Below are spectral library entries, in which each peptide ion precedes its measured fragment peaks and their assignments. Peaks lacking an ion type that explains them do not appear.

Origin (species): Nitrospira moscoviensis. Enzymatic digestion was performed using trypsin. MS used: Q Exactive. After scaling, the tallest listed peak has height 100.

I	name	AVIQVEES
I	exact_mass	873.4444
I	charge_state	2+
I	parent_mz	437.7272
72.081(40) <immonium V>
84.045(27) <immonium E-18>
86.097(58) <immonium L/I>
88.039(8) <y1-18>
101.071(9) <immonium Q>
102.055(48) <immonium E>
106.050(100) <y1>
143.117(48) <a2>
171.112(27) <b2>
185.163(2) <internal VI-28>
200.138(6) <internal QV-28>
201.122(5) <internal VE-28>
211.106(4) <internal VE-18>
213.159(2) <internal VI>
217.081(42) <y2-18>
228.134(7) <internal QV>
229.117(8) <internal VE>
231.097(1) <internal EE-28>
235.091(4) <y2>
241.081(10) <internal EE-18>
242.148(46) <internal IQ>
259.091(6) <internal EE>
266.184(1) <b3-18>
284.196(12) <b3>
339.164(3) <internal QVE-18>
340.149(4) <internal VEE-18>
341.217(9) <internal VIQ>
346.123(3) <y3-18>
357.176(4) <internal QVE>
358.159(2) <internal VEE>
384.259(2) <a4>
412.253(10) <b4>
483.327(1) <a5>
486.215(1) <internal QVEE>
494.297(2) <b5-17>
511.320(2) <b5>
END
Posterior probability: 0.98

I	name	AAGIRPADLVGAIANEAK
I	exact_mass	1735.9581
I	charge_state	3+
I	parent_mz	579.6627
129.103(76) <y1-18>
130.087(16) <y1-17>
143.082(11) <b2>
147.113(23) <y1>
201.124(7) <y2-17>
218.151(15) <y2>
228.134(5) <internal VGA>
242.150(10) <internal AGI>
315.132(12) <internal ANE>
329.184(8) <y3-18>
347.194(5) <y3>
386.165(5) <internal ANEA>
444.212(5) <y4-17>
461.236(15) <y4>
469.291(6) <b5>
515.251(4) <y5-17>
532.274(34) <y5>
645.358(15) <y6>
716.398(6) <y7>
752.406(100) <b8>
773.417(52) <y8>
865.494(53) <b9>
936.567(5) <a10>
964.562(6) <b10>
1021.574(4) <b11>
1092.607(6) <b12>
END
Posterior probability: 0.99

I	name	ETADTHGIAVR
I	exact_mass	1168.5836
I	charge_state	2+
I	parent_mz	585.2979
84.045(23) <immonium E-18>
86.097(35) <immonium L/I>
110.071(50) <immonium H>
112.086(26) <immonium R-17>
158.091(20) <y1-17>
175.118(100) <y1>
203.101(14) <a2>
213.086(29) <b2-18>
231.096(14) <b2>
326.695(45) <y6(2+)>
345.223(20) <y3>
515.328(75) <y5>
576.292(21) <parent-18(2+)>
576.789(23) <parent-18(2+) iso1>
652.383(43) <y6>
753.433(24) <y7>
939.497(26) <y9>
END
Posterior probability: 0.99